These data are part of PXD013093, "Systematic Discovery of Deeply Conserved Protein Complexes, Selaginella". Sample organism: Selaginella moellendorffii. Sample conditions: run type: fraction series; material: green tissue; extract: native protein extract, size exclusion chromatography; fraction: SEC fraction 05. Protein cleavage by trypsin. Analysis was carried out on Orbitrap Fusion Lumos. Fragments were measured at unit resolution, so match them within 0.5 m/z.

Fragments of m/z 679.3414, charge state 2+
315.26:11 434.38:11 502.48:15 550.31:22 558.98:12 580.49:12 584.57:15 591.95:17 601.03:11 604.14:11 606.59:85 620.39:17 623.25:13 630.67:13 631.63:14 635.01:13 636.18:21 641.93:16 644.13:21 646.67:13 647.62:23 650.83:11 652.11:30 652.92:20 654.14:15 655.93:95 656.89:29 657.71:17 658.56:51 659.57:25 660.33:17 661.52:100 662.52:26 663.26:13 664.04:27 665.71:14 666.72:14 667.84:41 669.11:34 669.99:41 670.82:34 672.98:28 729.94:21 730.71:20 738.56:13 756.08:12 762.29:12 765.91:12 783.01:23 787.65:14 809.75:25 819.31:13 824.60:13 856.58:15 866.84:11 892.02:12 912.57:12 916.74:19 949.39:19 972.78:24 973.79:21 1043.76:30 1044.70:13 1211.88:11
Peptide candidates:
  NEAAGGAENVGAAVK (very likely, 90%)
Modified residues: none
Formula: C55H92N18O22
Precursor mass error: +3.6 ppm
Matched intensity: 15%
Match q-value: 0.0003
Ion assignments:
315.26 11 b3
434.38 11 none
502.48 15 none
550.31 22 none
558.98 12 none
580.49 12 none
584.57 15 none
591.95 17 none
601.03 11 none
604.14 11 none
606.59 85 none
620.39 17 none
623.25 13 none
630.67 13 none
631.63 14 none
635.01 13 none
636.18 21 none
641.93 16 none
644.13 21 none
646.67 13 none
647.62 23 none
650.83 11 none
652.11 30 none
652.92 20 none
654.14 15 none
655.93 95 none
656.89 29 none
657.71 17 none
658.56 51 y7
659.57 25 y7 M+1
660.33 17 none
661.52 100 none
662.52 26 none
663.26 13 none
664.04 27 none
665.71 14 none
666.72 14 none
667.84 41 none
669.11 34 none
669.99 41 precursor-18^2
670.82 34 none
672.98 28 none
729.94 21 none
730.71 20 none
738.56 13 none
756.08 12 none
762.29 12 none
765.91 12 none
783.01 23 none
787.65 14 y8
809.75 25 none
819.31 13 none
824.60 13 none
856.58 15 none
866.84 11 none
892.02 12 none
912.57 12 none
916.74 19 none
949.39 19 none
972.78 24 y11
973.79 21 none
1043.76 30 y12
1044.70 13 y12 M+1
1211.88 11 b14